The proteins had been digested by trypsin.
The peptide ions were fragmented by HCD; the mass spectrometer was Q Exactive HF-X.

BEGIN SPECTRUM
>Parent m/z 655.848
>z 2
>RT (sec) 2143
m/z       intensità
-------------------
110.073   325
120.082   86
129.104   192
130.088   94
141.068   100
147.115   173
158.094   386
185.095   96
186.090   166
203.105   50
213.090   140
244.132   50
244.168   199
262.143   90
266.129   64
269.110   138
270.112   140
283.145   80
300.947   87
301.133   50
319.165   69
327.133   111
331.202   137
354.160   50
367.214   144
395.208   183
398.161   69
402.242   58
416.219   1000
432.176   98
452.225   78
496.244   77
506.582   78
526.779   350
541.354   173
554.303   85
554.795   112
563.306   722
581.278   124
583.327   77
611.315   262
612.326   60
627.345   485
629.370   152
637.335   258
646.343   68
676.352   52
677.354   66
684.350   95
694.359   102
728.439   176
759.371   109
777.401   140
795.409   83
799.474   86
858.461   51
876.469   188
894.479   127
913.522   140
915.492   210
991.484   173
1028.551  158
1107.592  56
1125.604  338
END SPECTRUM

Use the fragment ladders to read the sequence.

Precursor m/z 655.848 at 2+ works out to 1309.681 Da neutral mass.

y series, read from the C-terminus, starting from water plus a proton (19.018):
y1 147.115: +128.097 = K
y2 244.168: +97.053 = P
y3 331.202: +87.034 = S
y4 402.242: +71.040 = A
y6 629.370: +227.128 = a gap, perhaps A + R, or L/I + N, or Q + V
y7 728.439: +99.069 = V
y8 799.474: +71.035 = A
y9 913.522: +114.048 = N
y10 1028.551: +115.029 = D
y11 1125.604: +97.053 = P
How far from the last y ion to MH+? 185.08 = a gap, perhaps A + N, or G + Q

Starting from a proton (1.007), the b series reads from the N-terminus:
b2 186.090: +185.083 = a gap, perhaps A + N, or G + Q
b3 283.145: +97.055 = P

Result: {185.083}PDNAV{227.128}ASPK, incomplete where a mass is shown.

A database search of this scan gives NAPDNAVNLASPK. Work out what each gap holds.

Gap 185.083 -> NA (185.080)
Gap 227.128 -> NL (227.127)
Peptide mass: 1309.663 Da (calculated).

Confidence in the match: confident, 99%
Fragment assignments:
147.12,y1
244.17,y2
331.20,y3
402.24,y4
629.37,y6
728.44,y7
799.47,y8
913.52,y9
1028.55,y10
1125.60,y11
563.31,y11++
186.09,b2
283.15,b3
129.10,y1-H2O
130.09,y1-NH3
1107.59,y11-H2O
554.30,y11-H2O++
554.80,y11-NH3++
158.09,a2
327.13,int PDN